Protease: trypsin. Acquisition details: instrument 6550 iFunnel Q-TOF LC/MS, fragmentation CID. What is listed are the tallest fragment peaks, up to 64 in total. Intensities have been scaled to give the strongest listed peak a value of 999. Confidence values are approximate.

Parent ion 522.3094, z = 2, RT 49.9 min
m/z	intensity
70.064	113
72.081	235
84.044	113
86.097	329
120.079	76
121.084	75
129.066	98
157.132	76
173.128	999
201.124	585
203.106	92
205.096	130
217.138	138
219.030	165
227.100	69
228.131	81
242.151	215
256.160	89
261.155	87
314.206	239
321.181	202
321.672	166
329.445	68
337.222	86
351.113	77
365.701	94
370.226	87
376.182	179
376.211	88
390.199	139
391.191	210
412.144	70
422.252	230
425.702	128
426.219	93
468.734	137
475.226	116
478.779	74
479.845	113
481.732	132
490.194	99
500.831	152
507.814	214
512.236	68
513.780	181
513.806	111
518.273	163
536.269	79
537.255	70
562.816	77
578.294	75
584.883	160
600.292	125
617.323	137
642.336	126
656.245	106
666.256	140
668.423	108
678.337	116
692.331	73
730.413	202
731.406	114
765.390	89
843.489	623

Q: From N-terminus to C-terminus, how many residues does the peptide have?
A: The peptide is 9 residues long.

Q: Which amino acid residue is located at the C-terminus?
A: Residue: lysine (K).

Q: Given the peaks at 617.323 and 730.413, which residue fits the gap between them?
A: Gap 113.090: leucine or isoleucine (L/I), residue mass 113.084.

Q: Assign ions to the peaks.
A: 84.044 -> imm(Q-NH3), 86.097 -> imm(L/I), 173.128 -> a2+, 201.124 -> b2+, 261.155 -> y2+, 314.206 -> b3+, 376.182 -> y3+, 422.252 -> y7++, 600.292 -> y5-NH3+, 617.323 -> y5+, 668.423 -> b6+, 730.413 -> y6+, 843.489 -> y7+

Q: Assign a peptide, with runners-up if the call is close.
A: SIILQIDNK
Assignment confidence: secure

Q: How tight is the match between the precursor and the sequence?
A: Taking 522.3084 as the calculated m/z, the error equals +1.9 ppm.

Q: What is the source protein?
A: dynamin GTPase (L484_012638, W9SHM5, Morus notabilis), residues 91 to 99.

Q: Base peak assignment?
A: m/z 173.128 is assigned as a2+, that is, the first 2 residues (SI), charge 1+, minus CO.

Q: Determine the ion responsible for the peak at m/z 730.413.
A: What appears at m/z 730.413 is y6+, namely the last 6 residues (LQIDNK), charge 1+.